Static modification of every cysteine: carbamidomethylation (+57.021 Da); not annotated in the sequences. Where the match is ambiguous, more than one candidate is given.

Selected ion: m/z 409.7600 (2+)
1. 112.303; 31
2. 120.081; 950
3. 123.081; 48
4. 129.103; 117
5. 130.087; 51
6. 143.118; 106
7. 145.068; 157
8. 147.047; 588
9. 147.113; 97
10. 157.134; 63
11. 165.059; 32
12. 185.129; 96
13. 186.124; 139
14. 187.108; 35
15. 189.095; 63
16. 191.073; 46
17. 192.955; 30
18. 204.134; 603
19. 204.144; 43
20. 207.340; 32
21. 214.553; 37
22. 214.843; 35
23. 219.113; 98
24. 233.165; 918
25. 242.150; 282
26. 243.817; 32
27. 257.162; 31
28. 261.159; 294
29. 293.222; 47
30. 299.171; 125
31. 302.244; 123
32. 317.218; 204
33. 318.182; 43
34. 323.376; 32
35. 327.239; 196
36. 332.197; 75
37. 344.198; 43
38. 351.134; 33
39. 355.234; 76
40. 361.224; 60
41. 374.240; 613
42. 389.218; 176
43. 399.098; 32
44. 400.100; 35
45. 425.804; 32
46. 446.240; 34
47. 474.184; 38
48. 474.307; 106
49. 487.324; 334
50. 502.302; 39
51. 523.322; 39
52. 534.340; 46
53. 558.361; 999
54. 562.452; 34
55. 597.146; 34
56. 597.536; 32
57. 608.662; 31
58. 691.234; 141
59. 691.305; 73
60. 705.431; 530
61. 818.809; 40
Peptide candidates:
1) IFLLAGGK	more likely than not
2) LFANILK	less likely
Peak labels under the best match: 558.361 is b5 | 120.081 is F immonium | 233.165 is a2 | 374.240 is b3 | 204.134 is y2 | 705.431 is y7 | 487.324 is b4 | 261.159 is b2 | 242.150 is internal LAG | 186.124 is y2-H2O | 299.171 is internal LAGG | 129.103 is y1-H2O | 147.113 is y1 | 185.129 is internal LA | 355.234 is internal LLAG | 332.197 is y4 | 157.134 is internal LA-CO | 130.087 is y1-NH3 | 187.108 is y2-NH3

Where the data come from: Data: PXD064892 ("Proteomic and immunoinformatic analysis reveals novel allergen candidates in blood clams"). Peptides were produced with trypsin as the protease. The measurements were made on Orbitrap Exploris 240.